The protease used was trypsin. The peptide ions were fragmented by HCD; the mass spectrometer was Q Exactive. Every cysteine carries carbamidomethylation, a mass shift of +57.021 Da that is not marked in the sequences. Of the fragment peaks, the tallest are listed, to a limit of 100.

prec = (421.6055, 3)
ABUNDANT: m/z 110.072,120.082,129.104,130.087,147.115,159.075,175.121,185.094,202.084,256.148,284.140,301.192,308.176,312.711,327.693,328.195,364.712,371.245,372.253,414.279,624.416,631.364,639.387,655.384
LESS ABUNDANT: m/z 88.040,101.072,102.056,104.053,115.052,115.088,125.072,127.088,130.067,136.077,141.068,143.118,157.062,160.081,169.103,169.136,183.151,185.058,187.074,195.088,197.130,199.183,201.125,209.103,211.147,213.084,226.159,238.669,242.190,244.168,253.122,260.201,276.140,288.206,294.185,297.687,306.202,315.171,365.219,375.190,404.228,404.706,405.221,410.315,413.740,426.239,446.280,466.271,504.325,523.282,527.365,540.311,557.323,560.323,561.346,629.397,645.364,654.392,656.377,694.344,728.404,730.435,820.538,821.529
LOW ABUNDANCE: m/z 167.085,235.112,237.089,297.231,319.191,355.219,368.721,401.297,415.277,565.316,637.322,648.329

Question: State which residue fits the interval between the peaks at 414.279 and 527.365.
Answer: Here the gap is 113.086, a match for leucine or isoleucine (L/I) with its residue mass of 113.084.

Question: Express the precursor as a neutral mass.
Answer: Evaluating 3 × (m/z − 1.00728) gives 1261.795 Da.

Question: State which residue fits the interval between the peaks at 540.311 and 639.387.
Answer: The residue mass of valine (V) is 99.068, which matches the gap of 99.076.

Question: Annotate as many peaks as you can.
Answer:
y1 147.12
y2 244.17
y3 301.19
y4 414.28
y5 527.37
y6 624.42
y6^2 312.71
y8 820.54
b2 202.08
b3 315.17
b5 540.31
b6 639.39
b7^2 368.72
y1-H2O 129.10
y1-NH3 130.09
y2-H2O 226.16
b2-NH3 185.06
b4-NH3 426.24
b5-NH3 523.28
PVP internal 294.19

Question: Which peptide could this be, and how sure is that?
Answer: SNLKPVPLIGPK
Estimated probability: 99%
Close rivals: -

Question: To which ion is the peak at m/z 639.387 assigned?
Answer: m/z 639.387 is due to b6, that is, the first 6 residues (SNLKPV), charge 1+.

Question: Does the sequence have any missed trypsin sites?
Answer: None.